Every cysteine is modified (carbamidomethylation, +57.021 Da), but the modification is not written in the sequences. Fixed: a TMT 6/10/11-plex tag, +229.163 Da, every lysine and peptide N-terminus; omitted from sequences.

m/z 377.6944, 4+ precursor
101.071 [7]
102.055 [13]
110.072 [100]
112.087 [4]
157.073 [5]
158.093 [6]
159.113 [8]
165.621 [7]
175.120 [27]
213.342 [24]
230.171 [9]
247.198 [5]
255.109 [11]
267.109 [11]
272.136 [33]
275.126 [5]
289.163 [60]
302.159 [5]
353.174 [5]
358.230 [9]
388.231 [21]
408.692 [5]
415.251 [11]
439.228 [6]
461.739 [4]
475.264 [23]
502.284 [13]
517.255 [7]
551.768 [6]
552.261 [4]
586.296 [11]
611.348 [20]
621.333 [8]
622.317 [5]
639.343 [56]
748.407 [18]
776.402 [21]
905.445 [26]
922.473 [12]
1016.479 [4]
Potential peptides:
#1 QGSHHEQSVNR (firm, 99%)
Molecular formula: C58[13C]4H99N22[15N]O21
Error: -0.4 ppm
Explained intensity: 85%
Bonds covered: 10 of 10
Taxon: Homo sapiens
Measured neutral mass: 1506.748 Da
Fragment annotation: 110.072 is imm(H), 289.163 is y2, 639.343 is b4, 272.136 is y2-17, 175.120 is y1, 905.445 is b6, 475.264 is y4, 776.402 is b5, 388.231 is y3, 611.348 is a4, 748.407 is a5, 102.055 is imm(E), 502.284 is b3, 415.251 is b2, 586.296 is y5-17, 267.109 is internal HE, 230.171 is whole tag, 358.230 is b1, 621.333 is b4-18, 517.255 is b7^2, 101.071 is imm(Q), 551.768 is b8-18^2, 158.093 is y1-17, 622.317 is b4-17, 275.126 is internal HH, 112.087 is imm(R-17), 1016.479 is b7-17, 552.261 is b8-17^2

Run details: The specimen is from Homo sapiens. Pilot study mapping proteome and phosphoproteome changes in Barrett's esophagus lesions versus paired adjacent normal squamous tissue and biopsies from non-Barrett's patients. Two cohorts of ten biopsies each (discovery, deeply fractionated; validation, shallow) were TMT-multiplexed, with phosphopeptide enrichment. Recorded for this sample: material: esophageal biopsy; multiplexed: Barrett's esophagus, paired adjacent normal and non-Barrett's control biopsies. Proteins were proteolysed with trypsin. MS used: Q Exactive HF-X. Fragment peaks have been charge-reduced to 1+ wherever their charge could be determined.